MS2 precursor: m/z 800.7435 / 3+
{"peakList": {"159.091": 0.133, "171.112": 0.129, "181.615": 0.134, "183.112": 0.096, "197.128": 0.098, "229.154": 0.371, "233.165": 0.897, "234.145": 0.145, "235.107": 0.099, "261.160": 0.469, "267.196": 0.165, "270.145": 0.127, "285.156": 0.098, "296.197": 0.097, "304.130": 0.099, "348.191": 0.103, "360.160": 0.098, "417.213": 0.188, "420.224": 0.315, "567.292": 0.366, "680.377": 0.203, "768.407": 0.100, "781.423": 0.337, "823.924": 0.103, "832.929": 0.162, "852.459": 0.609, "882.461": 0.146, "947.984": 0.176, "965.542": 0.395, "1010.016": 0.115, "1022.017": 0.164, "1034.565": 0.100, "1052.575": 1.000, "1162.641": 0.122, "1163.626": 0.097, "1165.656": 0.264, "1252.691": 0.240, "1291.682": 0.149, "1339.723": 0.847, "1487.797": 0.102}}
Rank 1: GLSTFMVEMIETSGIIRTATDK
Probability: 90%
Modified residues: none
Precursor mass error: +0.4 ppm
Intensity explained: 11%
Backbone bonds with an ion: 7 of 21
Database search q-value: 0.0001
Observed mass: 2399.209 Da
Peak labels: 171.112: b_2, 768.407: y_14 2+, 823.924: y_15-H2O 2+, 832.929: y_15 2+, 882.461: y_16 2+, 947.984: y_17 2+, 1162.641: y_11, 1291.682: y_12
Probable second peptide in the scan: IFSSLSLATLFWSK, charge 2, m/z 800.44; its peaks: 234.145: y_2, 261.160: b_2, 348.191: b_3, 420.224: y_3, 567.292: y_4, 680.377: y_5, 781.423: y_6, 852.459: y_7, 965.542: y_8, 1052.575: y_9, 1165.656: y_10, 1252.691: y_11, 1339.723: y_12

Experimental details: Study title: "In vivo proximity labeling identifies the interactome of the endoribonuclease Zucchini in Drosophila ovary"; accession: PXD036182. In terms of species, the sample is from Drosophila melanogaster. Recorded for this sample: material: ovary; genotype: transgenic Zucchini-TurboID; treatment: bait: Zucchini-TurboID; extract: streptavidin-enriched biotinylated peptides. Proteins were digested with trypsin. Mass spectrometer Orbitrap Eclipse, fragmentation HCD.